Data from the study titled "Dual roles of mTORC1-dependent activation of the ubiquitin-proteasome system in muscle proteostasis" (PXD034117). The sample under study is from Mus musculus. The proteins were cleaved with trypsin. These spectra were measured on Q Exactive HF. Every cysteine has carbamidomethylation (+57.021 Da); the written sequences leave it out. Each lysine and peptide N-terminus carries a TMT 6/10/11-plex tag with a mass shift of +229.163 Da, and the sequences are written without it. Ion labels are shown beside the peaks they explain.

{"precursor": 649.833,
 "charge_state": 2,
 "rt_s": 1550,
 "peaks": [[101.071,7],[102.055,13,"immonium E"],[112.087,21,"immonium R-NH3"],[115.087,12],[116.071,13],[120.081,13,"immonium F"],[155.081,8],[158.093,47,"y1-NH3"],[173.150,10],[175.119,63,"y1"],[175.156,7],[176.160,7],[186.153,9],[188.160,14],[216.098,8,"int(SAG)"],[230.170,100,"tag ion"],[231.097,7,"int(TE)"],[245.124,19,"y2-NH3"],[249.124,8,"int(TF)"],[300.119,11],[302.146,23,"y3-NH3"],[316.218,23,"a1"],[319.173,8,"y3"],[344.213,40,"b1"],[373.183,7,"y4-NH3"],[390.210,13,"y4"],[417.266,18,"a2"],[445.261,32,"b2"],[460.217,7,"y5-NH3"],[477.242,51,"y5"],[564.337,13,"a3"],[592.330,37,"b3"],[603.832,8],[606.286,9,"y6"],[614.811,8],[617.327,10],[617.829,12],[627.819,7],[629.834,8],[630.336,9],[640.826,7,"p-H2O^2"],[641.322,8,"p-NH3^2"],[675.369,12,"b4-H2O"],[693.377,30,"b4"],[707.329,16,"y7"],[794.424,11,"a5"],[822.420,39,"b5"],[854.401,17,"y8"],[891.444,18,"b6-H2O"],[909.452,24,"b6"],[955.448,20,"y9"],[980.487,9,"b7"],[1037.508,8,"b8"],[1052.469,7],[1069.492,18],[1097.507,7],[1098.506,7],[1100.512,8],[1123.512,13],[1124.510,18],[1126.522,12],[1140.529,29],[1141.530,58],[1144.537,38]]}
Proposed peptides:
  NTFTESAGSR (secure)
Molecular formula: C51[13C]4H88N15[15N]O20; Calculated monoisotopic mass: 1297.6465 Da; Precursor neutral mass: 1297.651 Da; Stretches of unproven order: none